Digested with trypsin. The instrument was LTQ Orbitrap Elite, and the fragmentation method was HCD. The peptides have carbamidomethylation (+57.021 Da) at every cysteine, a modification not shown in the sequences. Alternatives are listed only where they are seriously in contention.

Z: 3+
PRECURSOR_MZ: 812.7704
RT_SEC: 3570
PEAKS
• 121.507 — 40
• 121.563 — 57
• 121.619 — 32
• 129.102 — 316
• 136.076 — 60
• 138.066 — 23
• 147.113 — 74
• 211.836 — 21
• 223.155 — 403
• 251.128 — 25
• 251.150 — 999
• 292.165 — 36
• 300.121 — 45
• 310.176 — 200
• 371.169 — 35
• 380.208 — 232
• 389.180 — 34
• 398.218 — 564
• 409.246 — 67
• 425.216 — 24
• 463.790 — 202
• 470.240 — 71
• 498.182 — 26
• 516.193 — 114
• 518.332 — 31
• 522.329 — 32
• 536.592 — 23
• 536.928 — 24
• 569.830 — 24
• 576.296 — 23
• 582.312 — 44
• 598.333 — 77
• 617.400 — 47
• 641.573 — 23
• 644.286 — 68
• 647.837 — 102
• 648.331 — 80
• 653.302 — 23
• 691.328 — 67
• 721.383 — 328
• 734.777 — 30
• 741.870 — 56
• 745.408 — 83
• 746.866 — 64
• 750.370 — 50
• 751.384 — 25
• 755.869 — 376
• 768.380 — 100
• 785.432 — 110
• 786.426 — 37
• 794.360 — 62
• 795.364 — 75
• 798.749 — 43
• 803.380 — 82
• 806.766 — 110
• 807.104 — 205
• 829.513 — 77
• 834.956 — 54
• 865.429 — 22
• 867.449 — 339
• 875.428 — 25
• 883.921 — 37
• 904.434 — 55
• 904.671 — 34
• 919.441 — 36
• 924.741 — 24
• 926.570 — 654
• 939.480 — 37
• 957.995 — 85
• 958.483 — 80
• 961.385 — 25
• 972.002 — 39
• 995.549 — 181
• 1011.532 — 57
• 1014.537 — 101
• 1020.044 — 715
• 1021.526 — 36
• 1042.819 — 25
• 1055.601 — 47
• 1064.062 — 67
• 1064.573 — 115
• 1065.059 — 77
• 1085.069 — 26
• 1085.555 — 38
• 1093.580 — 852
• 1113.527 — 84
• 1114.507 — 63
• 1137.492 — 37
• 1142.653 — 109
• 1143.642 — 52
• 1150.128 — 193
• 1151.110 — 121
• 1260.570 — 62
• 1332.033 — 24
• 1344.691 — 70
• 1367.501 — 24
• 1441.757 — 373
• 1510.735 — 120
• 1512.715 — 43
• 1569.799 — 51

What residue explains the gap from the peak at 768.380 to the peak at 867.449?
gap=99.069; residue=valine (V); residue mass=99.068

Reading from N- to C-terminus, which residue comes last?
Lysine, symbol K.

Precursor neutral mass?
2435.289 Da = 3 × (m/z − 1.00728).

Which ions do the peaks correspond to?
y1+ +K = 147.113, y2+ +Y = 310.176, y3+ +V = 409.246, y4+ +L = 522.329, y7+ +PPL = 829.513, y8+ +P = 926.570, y8++ = 463.790, y9+ +E = 1055.601, y10+ +S = 1142.653, y12+ +SD = 1344.691, y13+ +P = 1441.757, y13++ = 721.383, y14++ +K = 785.432, y15++ +V = 834.956, y18++ +PSW = 1020.044, y19++ +F = 1093.580, y20++ +L = 1150.128, b2+ +HL = 251.150, b3+ +F = 398.218, b5+ +PS = 582.312, b6+ +W = 768.380, b7+ +V = 867.449, b8+ +K = 995.549, b11++ +PSD = 647.837, b13+ +SE = 1510.735, b13++ = 755.869, b17++ = 957.995, b18++ +L = 1014.537, b19++ +V = 1064.062, y1-H2O+ = 129.102, y2-H2O+ = 292.165, y18-NH3++ = 1011.532, y19-NH3++ = 1085.069, b3-H2O+ = 380.208, b6-H2O+ = 750.370, b13-H2O++ = 746.866, a2+ = 223.155, p-H2O+++ = 806.766, p-NH3+++ = 807.104, internal PSD = 300.121, internal PSW = 371.169, internal PSWV = 470.240, internal PSDSE = 516.193, internal PPPLL = 518.332, internal PSWVK = 598.333, internal PPPLLV = 617.400, imm. Y = 136.076

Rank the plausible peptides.
  HLFPSWVKPSDSEPPPLLVYK | 0.99